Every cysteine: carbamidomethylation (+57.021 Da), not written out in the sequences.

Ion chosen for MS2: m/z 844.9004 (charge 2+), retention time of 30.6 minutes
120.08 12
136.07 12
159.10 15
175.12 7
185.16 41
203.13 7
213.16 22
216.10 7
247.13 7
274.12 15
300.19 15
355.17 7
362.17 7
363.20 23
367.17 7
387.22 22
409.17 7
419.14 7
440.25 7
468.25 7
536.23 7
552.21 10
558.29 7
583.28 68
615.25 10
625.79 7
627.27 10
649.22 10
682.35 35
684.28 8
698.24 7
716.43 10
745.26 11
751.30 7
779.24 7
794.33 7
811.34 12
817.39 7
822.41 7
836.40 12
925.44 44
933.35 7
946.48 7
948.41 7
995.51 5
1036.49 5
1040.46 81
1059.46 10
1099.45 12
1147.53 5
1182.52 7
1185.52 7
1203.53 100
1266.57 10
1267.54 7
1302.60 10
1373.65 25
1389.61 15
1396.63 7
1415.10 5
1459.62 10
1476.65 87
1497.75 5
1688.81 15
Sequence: IVSWYDNEVGYSTR
Posterior probability: 99%
Mods: none
Calculated monoisotopic mass: 1687.7842 Da
Mass error: +1.2 ppm
Cleavages seen: 8 of 13
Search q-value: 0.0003
Taxon: Cucumis melo
Neutral mass: 1687.786 Da
Stretches of unproven order: I1-V2, N7-E8, G10-Y11, S12-R14
Matched peaks: 363.20 (y3), 583.28 (y5), 682.35 (y6), 925.44 (y8), 1040.46 (y9), 1203.53 (y10), 1389.61 (y11), 1476.65 (y12), 213.16 (b2), 300.19 (b3), 1185.52 (y10-H2O), 1459.62 (y12-NH3), 185.16 (a2), 274.12 (int. SW), 409.17 (int. GYST), 552.21 (int. SWYD)

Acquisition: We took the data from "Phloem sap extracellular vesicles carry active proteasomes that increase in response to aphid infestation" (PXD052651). The sample was taken from Cucumis melo var. momordica. Conditions of this sample: material: phloem sap extracellular vesicles. Digestion was done with trypsin. Source instrument: TripleTOF 5600.